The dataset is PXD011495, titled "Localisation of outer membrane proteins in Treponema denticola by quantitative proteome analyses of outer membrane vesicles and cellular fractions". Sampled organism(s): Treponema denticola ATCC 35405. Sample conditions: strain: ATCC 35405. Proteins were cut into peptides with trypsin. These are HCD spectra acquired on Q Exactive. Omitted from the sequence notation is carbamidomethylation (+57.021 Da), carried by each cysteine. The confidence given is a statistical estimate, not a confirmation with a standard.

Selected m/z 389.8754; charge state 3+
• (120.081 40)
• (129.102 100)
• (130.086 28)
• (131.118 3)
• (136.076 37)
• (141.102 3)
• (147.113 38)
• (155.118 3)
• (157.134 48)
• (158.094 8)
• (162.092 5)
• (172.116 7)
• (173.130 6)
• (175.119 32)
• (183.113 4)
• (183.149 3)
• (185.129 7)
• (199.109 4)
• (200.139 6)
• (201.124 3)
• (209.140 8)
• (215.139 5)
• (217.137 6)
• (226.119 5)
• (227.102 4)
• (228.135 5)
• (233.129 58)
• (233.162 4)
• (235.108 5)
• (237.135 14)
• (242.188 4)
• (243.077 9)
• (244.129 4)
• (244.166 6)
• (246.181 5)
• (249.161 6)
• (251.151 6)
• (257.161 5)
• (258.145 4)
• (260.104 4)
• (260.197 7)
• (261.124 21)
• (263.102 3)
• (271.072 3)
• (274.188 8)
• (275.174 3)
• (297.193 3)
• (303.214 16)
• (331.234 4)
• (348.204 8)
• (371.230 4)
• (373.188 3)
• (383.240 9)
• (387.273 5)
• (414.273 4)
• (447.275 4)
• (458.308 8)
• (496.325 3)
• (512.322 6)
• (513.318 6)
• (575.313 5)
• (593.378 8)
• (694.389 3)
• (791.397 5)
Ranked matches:
1. AIKDFDM[Oxidation]AIK | 99%
Mods: oxidation on M7; Formula: C52H86N12O16S; Calculated monoisotopic mass: 1166.6005 Da; Matched intensity: 41%; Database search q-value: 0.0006; Protein match: TPR domain protein (TDE_0430, Q73QL3); Protein positions: 298-307; Observed mass: 1166.604 Da
Identified fragments: 120.08 [imm(F)]; 129.10 [y1-H2O]; 130.09 [y1-NH3]; 147.11 [y1]; 157.13 [a2]; 185.13 [b2]; 242.19 [y2-H2O]; 260.20 [y2]; 331.23 [y3]; 414.27 [y4-CH4SO]; 575.31 [b5]; 791.40 [y7-CH4SO]